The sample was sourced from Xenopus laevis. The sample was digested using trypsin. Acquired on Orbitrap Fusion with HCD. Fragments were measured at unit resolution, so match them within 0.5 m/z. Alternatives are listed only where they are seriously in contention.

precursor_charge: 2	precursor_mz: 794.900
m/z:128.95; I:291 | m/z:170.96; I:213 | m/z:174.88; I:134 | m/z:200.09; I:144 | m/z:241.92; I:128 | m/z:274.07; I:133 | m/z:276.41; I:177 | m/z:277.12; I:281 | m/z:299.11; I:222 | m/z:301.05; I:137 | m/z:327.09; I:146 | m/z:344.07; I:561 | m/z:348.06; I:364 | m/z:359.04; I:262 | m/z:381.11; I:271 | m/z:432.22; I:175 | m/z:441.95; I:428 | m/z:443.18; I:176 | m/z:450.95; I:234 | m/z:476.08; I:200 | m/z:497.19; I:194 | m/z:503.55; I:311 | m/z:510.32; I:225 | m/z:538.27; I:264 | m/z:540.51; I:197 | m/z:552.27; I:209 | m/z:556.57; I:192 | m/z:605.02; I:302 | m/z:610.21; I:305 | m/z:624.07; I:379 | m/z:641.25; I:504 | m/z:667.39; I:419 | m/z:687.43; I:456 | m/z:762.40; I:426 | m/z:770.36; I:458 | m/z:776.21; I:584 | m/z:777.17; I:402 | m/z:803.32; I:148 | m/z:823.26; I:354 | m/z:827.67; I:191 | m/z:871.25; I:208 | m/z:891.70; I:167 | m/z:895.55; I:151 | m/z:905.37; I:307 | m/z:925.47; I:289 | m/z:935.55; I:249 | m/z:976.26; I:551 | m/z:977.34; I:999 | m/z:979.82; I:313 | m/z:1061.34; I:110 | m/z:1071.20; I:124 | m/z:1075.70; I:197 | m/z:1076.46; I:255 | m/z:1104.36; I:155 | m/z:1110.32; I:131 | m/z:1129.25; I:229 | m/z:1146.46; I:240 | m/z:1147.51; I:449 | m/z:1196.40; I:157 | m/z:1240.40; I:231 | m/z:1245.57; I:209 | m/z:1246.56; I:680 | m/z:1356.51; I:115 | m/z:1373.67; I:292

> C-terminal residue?
K, that is, lysine.

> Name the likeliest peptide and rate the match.
SQQVAVAEAGSNVNSK, near certain

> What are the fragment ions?
776.21 = y8, 344.07 = b3, 976.26 = y10, 687.43 = y14 2+, 348.06 = y3, 905.37 = y9, 1373.67 = y14, 128.95 = y1-H2O, 538.27 = y11 2+, 1146.46 = y12, 1245.57 = y13, 497.19 = b5-NH3, 443.18 = b4, 327.09 = b3-NH3

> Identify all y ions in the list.
y3, y8, y9, y10, y11, y12, y13 and y14.

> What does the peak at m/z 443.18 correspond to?
The ion b4 accounts for m/z 443.18: the first 4 residues (SQQV), charge 1+.

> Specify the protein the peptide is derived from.
Zinc finger protein 182 isoform X1 (znf250.S, A0A8J0VLA2), residues 75 to 90.

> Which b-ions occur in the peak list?
b3 and b4.